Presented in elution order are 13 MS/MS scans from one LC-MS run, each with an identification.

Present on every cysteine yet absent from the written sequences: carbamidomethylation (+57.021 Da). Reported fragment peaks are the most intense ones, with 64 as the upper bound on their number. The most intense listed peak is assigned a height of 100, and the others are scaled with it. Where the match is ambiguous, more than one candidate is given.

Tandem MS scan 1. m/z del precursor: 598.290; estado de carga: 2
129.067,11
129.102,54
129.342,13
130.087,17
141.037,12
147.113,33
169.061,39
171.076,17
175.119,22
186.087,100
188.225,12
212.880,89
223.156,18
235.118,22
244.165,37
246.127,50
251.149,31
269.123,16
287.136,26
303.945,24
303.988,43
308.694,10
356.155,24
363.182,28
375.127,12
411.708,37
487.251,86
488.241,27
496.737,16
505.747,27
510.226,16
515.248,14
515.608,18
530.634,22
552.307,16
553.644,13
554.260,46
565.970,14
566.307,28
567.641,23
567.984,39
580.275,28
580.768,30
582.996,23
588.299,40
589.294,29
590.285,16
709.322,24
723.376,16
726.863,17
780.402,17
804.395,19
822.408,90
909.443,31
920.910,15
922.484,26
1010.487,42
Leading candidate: GQTSPHTPNEK [99%]
Modified residues: none
Fragment assignments:
y1-18: 129.102
y1-17: 130.087
y1: 147.113
b2-17: 169.061
b2: 186.087
PH internal: 235.118
b3-18: 269.123
b3: 287.136
b4-18: 356.155
y6^2: 363.182
y7^2: 411.708
y4: 487.251
y9-18^2: 496.737
y9^2: 505.747
y5: 588.299
b7: 709.322
y7-18: 804.395
y7: 822.408
y8: 909.443
y9: 1010.487

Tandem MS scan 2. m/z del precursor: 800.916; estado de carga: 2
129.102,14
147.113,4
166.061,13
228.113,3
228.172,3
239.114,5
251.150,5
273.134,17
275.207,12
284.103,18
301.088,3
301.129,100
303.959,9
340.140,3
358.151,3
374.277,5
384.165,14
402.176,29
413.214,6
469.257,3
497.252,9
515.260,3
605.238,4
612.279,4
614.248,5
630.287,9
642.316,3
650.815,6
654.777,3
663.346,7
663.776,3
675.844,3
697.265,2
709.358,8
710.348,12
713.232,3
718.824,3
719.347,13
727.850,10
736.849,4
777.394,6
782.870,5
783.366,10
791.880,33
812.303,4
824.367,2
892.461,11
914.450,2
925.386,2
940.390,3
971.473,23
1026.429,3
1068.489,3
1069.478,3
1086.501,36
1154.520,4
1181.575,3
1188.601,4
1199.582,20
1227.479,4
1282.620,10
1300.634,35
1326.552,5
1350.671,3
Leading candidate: LHGAIERDPAQHEK [90%]
Modified residues: none
Fragment assignments:
y1-18: 129.102
y1: 147.113
b2: 251.150
y3: 413.214
b12^2: 663.346
y12^2: 675.844
y6: 709.358
b13-17^2: 719.347
b13^2: 727.850
b8: 892.461
b11: 1188.601
y12: 1350.671

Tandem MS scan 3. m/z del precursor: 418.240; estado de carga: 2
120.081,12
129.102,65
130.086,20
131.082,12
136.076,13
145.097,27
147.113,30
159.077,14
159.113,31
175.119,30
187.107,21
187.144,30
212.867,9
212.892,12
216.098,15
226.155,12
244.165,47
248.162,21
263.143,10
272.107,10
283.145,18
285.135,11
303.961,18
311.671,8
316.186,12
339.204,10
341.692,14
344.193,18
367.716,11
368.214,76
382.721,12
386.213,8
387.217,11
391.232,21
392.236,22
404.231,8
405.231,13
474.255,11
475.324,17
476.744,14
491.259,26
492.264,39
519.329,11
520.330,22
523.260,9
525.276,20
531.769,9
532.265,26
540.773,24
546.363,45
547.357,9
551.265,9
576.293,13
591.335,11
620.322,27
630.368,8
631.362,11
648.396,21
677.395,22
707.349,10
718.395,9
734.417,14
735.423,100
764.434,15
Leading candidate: ASMASLKK [99%]
Modified residues: none
Fragment assignments:
y1-18: 129.102
y1-17: 130.086
a2: 131.082
y1: 147.113
b2: 159.077
b3-18: 272.107
y6^2: 339.204
y7^2: 382.721
y4: 475.324
y5: 546.363
y6: 677.395
y7: 764.434

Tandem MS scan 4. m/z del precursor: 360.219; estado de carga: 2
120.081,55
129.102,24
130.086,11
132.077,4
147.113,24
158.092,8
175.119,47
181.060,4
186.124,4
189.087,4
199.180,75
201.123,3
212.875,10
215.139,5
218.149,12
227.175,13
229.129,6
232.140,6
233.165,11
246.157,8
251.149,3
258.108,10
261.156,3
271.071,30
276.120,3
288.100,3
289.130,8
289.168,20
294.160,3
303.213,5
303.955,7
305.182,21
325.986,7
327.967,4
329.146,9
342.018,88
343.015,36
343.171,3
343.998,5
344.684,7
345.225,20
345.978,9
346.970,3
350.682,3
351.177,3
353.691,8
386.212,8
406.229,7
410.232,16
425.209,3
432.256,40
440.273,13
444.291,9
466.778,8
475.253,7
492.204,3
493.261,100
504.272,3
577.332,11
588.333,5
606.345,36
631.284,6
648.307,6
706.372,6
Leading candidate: LLSTSAK [99%]
Modified residues: none
Fragment assignments:
y1-18: 129.102
y1-17: 130.086
y1: 147.113
a2: 199.180
y2-17: 201.123
y2: 218.149
b2: 227.175
STS-18 internal: 258.108
STS internal: 276.120
y3: 305.182
y4: 406.229
y5-18: 475.253
y5: 493.261
y6-18: 588.333
y6: 606.345

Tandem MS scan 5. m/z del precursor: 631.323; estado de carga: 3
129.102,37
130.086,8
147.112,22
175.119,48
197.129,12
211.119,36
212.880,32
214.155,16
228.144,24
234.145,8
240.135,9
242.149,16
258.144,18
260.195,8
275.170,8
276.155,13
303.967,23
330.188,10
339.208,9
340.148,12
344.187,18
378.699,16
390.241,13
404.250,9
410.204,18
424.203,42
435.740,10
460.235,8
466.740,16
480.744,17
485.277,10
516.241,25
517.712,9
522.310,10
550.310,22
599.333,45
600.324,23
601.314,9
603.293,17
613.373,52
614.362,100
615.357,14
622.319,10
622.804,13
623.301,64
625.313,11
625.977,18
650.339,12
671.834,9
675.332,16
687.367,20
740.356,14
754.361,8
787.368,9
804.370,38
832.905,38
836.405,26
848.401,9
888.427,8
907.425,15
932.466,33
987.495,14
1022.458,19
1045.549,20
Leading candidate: ARPPQHCLKEEELER [99%]
Modified residues: only the fixed ones
Fragment assignments:
y1: 175.119
b2-17: 211.119
b2: 228.144
b6^2: 344.187
b7^2: 424.203
y7^2: 466.740
b8^2: 480.744
a5: 522.310
b5: 550.310
y9^2: 603.293
precursor-18^3: 625.313
y5: 675.332
b6: 687.367
y6: 804.370
y13^2: 832.905
y7: 932.466
y8: 1045.549

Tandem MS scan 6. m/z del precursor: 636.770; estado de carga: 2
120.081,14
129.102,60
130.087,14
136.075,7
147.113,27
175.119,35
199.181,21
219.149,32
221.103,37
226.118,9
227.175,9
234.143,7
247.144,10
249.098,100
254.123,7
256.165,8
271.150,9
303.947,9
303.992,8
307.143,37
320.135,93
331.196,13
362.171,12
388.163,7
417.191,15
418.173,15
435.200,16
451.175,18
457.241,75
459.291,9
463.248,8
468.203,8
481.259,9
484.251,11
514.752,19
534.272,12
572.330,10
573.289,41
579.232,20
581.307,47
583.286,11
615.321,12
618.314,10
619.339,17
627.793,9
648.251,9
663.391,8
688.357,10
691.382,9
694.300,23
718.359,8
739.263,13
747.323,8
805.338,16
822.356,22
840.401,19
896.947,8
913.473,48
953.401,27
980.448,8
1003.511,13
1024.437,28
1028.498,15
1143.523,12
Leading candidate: (-17.03)-QHAMQCVQCK [99%]
Modified residues: cyclisation to pyroglutamate on the N-terminus
Fragment assignments:
y1-18: 129.102
y1-17: 130.087
y1: 147.113
a2: 221.103
b2: 249.098
y2: 307.143
b3: 320.135
QCV internal: 388.163
y3-18: 417.191
y3-17: 418.173
y3: 435.200
b4: 451.175
HAMQ internal: 468.203
y4: 534.272
b5: 579.232
y5: 694.300
b6: 739.263
y6-17: 805.338
y6: 822.356
y7: 953.401
y8: 1024.437

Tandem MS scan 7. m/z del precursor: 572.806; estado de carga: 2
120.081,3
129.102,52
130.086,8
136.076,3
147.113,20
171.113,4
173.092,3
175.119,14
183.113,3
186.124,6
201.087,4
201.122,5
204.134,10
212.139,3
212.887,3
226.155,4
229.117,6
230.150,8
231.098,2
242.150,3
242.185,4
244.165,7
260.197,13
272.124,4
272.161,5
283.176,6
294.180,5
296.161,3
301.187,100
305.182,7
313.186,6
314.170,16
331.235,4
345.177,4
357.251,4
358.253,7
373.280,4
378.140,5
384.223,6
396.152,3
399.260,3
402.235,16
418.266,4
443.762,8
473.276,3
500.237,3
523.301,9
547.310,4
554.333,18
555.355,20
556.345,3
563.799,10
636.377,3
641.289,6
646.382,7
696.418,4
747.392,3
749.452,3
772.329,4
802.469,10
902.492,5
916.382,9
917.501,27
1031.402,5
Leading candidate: EEHIDKVFK [90%]
Modified residues: none
Fragment assignments:
imm. F: 120.081
y1-18: 129.102
y1-17: 130.086
y1: 147.113
a2: 231.098
y2: 294.180
b3-18: 378.140
b3: 396.152
y7^2: 443.762
precursor-18^2: 563.799
y5: 636.377
y6: 749.452

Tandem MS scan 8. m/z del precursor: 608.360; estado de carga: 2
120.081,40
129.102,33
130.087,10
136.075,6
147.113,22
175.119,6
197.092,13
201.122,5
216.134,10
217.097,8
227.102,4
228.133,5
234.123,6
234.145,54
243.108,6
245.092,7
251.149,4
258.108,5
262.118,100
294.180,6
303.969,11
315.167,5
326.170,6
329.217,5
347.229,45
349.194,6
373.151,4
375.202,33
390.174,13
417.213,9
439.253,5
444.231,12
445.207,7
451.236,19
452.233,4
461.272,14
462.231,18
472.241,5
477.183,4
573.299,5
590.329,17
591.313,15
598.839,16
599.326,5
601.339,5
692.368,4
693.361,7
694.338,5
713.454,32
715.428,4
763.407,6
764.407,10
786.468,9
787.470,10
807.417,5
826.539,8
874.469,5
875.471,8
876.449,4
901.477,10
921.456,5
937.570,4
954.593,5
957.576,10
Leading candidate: FNQLPVELKK [90%]
Modified residues: none
Fragment assignments:
imm. F: 120.081
y1-18: 129.102
y1-17: 130.087
y1: 147.113
a2: 234.123
b2-17: 245.092
b2: 262.118
PVE internal: 326.170
b3-17: 373.151
b3: 390.174
LPVE internal: 439.253
y6: 713.454
y7: 826.539
y8-17: 937.570
y8: 954.593

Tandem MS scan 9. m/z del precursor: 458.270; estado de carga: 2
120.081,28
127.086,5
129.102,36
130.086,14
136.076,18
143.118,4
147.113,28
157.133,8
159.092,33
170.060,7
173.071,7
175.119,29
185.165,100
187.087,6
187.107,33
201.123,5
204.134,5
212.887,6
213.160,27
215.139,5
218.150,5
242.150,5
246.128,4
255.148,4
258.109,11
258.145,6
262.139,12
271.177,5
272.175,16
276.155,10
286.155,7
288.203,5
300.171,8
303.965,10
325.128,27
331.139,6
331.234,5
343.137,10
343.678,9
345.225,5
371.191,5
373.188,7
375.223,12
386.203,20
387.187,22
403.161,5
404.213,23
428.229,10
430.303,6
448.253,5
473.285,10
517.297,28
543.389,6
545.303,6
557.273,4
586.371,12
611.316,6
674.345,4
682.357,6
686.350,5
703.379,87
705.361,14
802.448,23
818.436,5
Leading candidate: IVWLQEK [99%]
Modified residues: none
Fragment assignments:
y1-18: 129.102
y1-17: 130.086
y1: 147.113
imm. W: 159.092
a2: 185.165
b2: 213.160
LQ internal: 242.150
QE internal: 258.109
y2-18: 258.145
WL-28 internal: 272.175
y2: 276.155
VW internal: 286.155
WL internal: 300.171
y5-17^2: 343.678
LQE internal: 371.191
y3-18: 386.203
y3-17: 387.187
y3: 404.213
WLQ internal: 428.229
y4: 517.297
WLQE internal: 557.273
y5-17: 686.350
y5: 703.379
y6: 802.448

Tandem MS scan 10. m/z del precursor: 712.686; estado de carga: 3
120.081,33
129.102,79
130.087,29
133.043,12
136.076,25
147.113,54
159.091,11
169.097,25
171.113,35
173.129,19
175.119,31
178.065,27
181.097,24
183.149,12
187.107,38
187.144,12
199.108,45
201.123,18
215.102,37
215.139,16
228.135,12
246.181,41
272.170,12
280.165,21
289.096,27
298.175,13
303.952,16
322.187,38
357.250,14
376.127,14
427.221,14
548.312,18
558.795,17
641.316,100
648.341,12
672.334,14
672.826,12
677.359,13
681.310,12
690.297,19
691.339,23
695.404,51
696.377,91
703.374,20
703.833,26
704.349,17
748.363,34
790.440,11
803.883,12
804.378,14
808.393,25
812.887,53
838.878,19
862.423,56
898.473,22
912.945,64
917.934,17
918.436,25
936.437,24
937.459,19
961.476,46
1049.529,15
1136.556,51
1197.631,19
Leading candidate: VDPTVENEETFMNRVEVK [90%]
Modified residues: none
Fragment assignments:
imm. F: 120.081
y1-18: 129.102
y1-17: 130.087
y1: 147.113
a2: 187.107
b2: 215.102
y2: 246.181
PTV-18 internal: 280.165
PTV internal: 298.175
PTVE internal: 427.221
b6: 641.316
y11^2: 691.339
y12^2: 748.363
y13-18^2: 803.883
y13-17^2: 804.378
y13^2: 812.887
y14^2: 862.423
y15^2: 912.945
y16^2: 961.476

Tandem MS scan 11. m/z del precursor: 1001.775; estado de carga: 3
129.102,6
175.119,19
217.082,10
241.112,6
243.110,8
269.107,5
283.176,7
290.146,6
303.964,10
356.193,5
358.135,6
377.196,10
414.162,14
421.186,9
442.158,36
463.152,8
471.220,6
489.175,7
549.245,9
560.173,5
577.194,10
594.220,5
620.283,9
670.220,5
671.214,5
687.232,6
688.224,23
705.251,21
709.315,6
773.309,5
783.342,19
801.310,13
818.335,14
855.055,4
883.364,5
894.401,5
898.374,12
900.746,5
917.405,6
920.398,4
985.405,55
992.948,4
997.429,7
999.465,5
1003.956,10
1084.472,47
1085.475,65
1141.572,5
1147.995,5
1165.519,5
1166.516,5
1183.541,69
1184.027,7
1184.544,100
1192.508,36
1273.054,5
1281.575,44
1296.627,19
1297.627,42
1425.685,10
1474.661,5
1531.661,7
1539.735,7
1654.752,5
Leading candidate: (+42.01)-MMHPVASSNPAFCGPGKPSCLNEDAMR [90%]
Modified residues: acetylation on the N-terminus
Fragment assignments:
y1: 175.119
PGK internal: 283.176
y3: 377.196
a3: 414.162
b3: 442.158
b6: 709.315
b8: 883.364
b9: 997.429
y18^2: 1003.956
y21^2: 1147.995
b11: 1165.519
b11 13C: 1166.516
y22^2: 1183.541
y10: 1192.508
y24-17^2: 1273.054
y24^2: 1281.575
y13: 1474.661
Looks chimeric with: TDMDNQIVVSDYAQMDR (2+, m/z 1000.94): b2 217.082, y2 290.146, y3 421.186, b4 463.152, y4 549.245, b5 577.194, y5 620.283, b6 705.251, y6 783.342, b7 818.335, y7 898.374, b8 917.405, y8 985.405, y9 1084.472, y11 1296.627

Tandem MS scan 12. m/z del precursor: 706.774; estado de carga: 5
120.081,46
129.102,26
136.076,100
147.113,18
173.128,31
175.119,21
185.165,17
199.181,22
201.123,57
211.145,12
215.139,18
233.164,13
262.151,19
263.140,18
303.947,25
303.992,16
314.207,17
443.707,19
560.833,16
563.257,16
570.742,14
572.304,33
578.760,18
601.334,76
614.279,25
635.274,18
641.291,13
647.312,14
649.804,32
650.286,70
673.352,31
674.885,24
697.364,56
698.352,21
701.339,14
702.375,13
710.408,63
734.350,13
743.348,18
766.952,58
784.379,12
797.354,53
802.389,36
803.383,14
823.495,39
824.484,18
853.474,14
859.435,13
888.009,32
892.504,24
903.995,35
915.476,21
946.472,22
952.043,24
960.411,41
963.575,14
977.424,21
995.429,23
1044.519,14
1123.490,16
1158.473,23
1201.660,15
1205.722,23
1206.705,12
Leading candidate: QAPHHAADDGVGAAVTEQELLALDTIRPEHVLR [90%]
Modified residues: none
Fragment assignments:
y1: 175.119
y9^2: 560.833
b12^2: 578.760
b13^2: 614.279
b14-17^2: 641.291
b14^2: 649.804
y11^2: 674.885
y12^2: 710.408
y13^2: 766.952
y14^2: 823.495
y15^2: 888.009
y16^2: 952.043
Looks chimeric with: RFDIDSCTYYFSWDSR (3+, m/z 706.64): y2 262.151, y4 563.257, b5 647.312, y5 650.286, b6 734.350, y6 797.354, b8 995.429, y8 1123.490

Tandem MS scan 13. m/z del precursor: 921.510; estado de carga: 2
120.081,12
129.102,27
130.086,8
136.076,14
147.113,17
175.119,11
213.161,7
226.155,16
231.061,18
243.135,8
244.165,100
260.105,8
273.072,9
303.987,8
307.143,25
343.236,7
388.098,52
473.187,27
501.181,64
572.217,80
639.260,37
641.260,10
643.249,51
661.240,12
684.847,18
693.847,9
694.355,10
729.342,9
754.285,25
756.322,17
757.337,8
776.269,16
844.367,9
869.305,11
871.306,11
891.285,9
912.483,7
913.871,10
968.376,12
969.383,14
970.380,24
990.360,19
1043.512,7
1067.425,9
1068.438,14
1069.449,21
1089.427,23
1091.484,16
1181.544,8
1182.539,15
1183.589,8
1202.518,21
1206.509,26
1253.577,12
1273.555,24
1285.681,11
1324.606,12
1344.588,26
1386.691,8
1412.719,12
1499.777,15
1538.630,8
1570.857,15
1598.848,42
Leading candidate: VLEGLREDMLETLVPK [90%]
Modified residues: none
Fragment assignments:
y1-18: 129.102
y1-17: 130.086
y1: 147.113
b2: 213.161
y2-18: 226.155
y2: 244.165
y3: 343.236
b12-18^2: 684.847
b12^2: 693.847
b12^2 13C: 694.355
b8: 912.483
b9: 1043.512
b12: 1386.691
b13: 1499.777
a14: 1570.857
b14: 1598.848

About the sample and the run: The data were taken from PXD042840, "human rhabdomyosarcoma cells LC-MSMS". The analysed material came from Homo sapiens. Enzyme used for proteolysis: trypsin. The instrument in this experiment was Q Exactive HF; ions were fragmented by HCD.